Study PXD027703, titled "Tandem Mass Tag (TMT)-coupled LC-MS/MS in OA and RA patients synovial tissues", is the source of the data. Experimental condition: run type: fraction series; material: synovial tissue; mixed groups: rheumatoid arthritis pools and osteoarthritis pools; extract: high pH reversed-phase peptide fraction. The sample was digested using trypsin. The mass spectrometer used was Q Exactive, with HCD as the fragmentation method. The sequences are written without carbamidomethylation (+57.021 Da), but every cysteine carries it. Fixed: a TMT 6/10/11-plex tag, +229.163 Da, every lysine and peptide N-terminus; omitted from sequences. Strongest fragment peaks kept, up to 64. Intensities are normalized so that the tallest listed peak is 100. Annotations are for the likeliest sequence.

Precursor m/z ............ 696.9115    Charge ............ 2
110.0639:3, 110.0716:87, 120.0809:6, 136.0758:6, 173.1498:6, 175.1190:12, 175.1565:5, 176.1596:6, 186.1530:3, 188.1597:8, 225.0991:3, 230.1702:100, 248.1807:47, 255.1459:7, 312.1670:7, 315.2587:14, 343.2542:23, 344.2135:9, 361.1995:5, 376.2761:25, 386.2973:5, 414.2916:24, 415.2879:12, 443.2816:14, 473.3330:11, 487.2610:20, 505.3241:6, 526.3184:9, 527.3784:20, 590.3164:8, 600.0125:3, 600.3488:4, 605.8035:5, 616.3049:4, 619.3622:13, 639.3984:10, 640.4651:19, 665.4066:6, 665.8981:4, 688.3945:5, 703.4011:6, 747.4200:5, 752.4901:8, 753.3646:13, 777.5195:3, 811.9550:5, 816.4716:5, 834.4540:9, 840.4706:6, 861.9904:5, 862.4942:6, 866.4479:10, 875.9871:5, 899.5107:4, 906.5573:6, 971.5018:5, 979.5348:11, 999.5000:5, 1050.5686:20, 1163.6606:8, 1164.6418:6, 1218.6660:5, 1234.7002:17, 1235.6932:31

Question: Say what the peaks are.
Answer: immonium H at 110.0716 | y_1 at 175.1190 | whole tag at 230.1702 | y_2-NH3 at 255.1459 | y_3-NH3 at 312.1670 | a_1 at 315.2587 | b_1 at 343.2542 | a_2 at 386.2973 | b_2 at 414.2916 | y_5 at 487.2610 | b_3 at 527.3784 | y_6 at 616.3049 | b_4 at 640.4651 | precursor-NH3²⁺ at 688.3945 | y_7 at 753.3646 | b_5 at 777.5195 | y_8 at 866.4479 | b_6 at 906.5573 | y_9 at 979.5348 | y_10 at 1050.5686

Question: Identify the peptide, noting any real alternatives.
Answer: LALLHEGTGPR [99%]

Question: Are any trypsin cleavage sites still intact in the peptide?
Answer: None.

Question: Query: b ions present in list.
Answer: b1, b2, b3, b4, b5 and b6.

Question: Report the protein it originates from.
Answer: Structural maintenance of chromosomes protein 3 (SMC3, Q9UQE7), residues 62 to 72.

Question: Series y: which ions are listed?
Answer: y1, y5, y6, y7, y8, y9 and y10.